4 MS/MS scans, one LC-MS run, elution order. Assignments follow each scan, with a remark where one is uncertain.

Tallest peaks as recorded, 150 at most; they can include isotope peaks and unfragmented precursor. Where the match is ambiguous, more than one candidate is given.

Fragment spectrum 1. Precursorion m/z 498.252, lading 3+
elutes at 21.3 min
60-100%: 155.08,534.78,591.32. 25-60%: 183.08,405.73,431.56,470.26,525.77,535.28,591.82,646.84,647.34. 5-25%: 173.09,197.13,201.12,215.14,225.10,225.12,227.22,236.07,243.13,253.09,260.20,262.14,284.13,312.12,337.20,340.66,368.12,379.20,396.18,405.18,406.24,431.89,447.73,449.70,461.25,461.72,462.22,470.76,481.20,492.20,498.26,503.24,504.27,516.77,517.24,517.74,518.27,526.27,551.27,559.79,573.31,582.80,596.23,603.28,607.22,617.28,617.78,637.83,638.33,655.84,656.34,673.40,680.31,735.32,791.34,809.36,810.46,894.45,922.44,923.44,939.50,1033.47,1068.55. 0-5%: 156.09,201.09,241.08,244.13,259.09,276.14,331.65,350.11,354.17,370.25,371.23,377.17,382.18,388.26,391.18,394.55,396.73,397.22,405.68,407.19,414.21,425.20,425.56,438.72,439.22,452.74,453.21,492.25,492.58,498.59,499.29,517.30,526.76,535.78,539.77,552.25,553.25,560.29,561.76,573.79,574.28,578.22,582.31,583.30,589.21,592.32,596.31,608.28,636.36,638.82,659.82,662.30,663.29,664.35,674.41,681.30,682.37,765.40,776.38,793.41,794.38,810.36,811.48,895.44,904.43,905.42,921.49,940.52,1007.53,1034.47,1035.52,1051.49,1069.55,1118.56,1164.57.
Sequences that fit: unassigned

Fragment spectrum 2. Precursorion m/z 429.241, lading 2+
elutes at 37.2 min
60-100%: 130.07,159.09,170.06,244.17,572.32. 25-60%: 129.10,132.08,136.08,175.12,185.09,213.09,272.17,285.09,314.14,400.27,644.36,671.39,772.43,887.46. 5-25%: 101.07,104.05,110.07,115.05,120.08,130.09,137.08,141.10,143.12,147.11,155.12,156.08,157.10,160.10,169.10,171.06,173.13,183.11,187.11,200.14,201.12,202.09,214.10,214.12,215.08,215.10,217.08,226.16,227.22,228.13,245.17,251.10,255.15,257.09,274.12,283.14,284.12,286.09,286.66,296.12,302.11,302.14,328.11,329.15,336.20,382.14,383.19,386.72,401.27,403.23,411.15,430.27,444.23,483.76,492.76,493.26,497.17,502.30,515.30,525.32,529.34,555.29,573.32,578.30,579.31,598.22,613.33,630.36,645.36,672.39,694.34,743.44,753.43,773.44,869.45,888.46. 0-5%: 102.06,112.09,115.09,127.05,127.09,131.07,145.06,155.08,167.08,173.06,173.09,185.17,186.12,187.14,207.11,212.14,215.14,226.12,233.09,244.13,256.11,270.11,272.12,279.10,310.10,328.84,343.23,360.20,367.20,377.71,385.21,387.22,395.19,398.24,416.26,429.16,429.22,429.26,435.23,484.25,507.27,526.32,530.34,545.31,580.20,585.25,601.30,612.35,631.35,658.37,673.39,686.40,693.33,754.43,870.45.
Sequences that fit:
* GGVDVSVPK 85%
Share of listed intensity explained: 16%
Peaks accounted for: y2 = 244.17, y1-H2O = 129.10, y6 = 644.36, y1 = 147.11, y5 = 529.34, y6 13C = 645.36, y2-H2O = 226.16, b3 = 214.12, b4 = 329.15, y1-NH3 = 130.09, y2 13C = 245.17, b2 = 115.05, y7 = 743.44, y3 = 343.23, a3 = 186.12, y5 13C = 530.34
Probable co-eluting peptide: WDPDTVGDKPR, 3+, precursor 429.21. Ions: y1 = 175.12, y2 = 272.17, b2 = 302.11, y3 = 400.27, y4 = 515.30, y5 = 572.32, y6 = 671.39, y7 = 772.43, y8 = 887.46

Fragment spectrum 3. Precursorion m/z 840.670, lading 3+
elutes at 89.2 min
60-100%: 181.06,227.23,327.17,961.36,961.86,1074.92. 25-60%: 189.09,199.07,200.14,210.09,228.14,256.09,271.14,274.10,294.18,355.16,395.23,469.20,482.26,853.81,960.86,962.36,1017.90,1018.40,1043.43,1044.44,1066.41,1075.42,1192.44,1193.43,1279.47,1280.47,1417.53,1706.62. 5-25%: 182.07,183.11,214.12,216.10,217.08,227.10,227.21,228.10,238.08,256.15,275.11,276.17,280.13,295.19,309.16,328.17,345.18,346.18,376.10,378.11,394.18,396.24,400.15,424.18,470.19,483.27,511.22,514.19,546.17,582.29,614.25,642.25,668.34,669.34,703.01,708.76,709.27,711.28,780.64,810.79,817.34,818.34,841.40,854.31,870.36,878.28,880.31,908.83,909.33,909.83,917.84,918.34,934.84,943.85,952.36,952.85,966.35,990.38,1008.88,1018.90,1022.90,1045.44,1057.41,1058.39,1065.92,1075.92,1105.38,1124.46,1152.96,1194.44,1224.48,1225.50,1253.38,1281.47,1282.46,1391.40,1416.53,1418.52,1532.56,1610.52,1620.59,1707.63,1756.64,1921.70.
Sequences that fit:
* ESGVNLSQSSDHSC[+45.9877]PEC[+45.9877]WSTFK 90%
Peaks accounted for: y2 = 294.18, b2-H2O = 199.07, y8 = 1043.43, y8 13C = 1044.44, b3 = 274.10, y10 13C = 1280.47, b4-H2O = 355.16, y4 = 482.26, y16²⁺ = 960.86, b3-H2O = 256.09, GVN internal = 271.14, y9 13C = 1193.43, b5-H2O = 469.20, y3 = 395.23, y10 = 1279.47, a2 = 189.09, y18-NH3²⁺ 13C = 1066.41, y9 = 1192.44, y15-NH3²⁺ 13C2 = 909.83, y10 13C2 = 1281.47, b17-H2O²⁺ = 917.84, b6-H2O = 582.29, y6 = 817.34, y18-NH3²⁺ = 1065.92, y15-NH3²⁺ 13C = 909.33, y9 13C2 = 1194.44, b2 = 217.08, y11 = 1416.53, y4 13C = 483.27, y5 = 668.34, y8 13C2 = 1045.44, y15-NH3²⁺ = 908.83, b17-H2O²⁺ 13C = 918.34, y2 13C = 295.19, b5-NH3 = 470.19, y10 13C3 = 1282.46, y3 13C = 396.24, y2-H2O = 276.17, y11²⁺ = 708.76, y6 13C = 818.34, C[+45.9877]PE internal = 376.10, y17-NH3²⁺ = 1008.88, y5 13C = 669.34, b3 13C = 275.11

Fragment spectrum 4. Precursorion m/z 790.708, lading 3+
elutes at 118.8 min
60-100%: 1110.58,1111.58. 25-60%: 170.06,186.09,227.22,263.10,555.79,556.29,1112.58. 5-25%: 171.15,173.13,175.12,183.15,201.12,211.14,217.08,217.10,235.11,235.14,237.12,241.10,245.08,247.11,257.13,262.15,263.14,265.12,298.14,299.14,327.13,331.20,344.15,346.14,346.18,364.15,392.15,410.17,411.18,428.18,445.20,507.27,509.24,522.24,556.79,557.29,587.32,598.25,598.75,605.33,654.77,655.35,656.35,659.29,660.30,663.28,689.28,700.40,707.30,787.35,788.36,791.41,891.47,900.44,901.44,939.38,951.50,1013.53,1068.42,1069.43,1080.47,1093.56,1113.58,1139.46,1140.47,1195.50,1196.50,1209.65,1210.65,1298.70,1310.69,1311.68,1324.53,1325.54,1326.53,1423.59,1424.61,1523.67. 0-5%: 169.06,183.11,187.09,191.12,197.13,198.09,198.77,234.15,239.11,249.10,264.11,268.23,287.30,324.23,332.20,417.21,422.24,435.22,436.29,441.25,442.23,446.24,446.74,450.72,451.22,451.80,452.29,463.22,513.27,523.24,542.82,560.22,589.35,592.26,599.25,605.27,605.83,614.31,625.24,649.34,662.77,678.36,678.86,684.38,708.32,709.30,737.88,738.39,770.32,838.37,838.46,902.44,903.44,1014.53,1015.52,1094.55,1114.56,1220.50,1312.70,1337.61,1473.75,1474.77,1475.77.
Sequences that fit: unknown
Some peaks fit a peptide that may have been co-isolated: NAAWQHEGWDEVVYYTVPLIQHMESR, 4+, precursor 790.38. Ions: y1 = 175.12, b2 = 186.09, b3 = 257.13, y2 = 262.15, y4 = 522.24, y5 = 659.29, b6 = 708.32, y6 = 787.35, y7 = 900.44, y8 = 1013.53, b9 = 1080.47, y9 = 1110.58, y11 = 1310.69, b11 = 1324.53, y12 = 1473.75

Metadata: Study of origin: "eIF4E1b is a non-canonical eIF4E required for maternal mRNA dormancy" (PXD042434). Organism of origin: Danio rerio. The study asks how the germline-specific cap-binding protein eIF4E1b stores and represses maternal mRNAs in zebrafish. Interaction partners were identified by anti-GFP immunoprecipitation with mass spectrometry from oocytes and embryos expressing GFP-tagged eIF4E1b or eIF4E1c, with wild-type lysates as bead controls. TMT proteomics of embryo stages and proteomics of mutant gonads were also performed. Digest: trypsin. MS/MS fragmentation: HCD.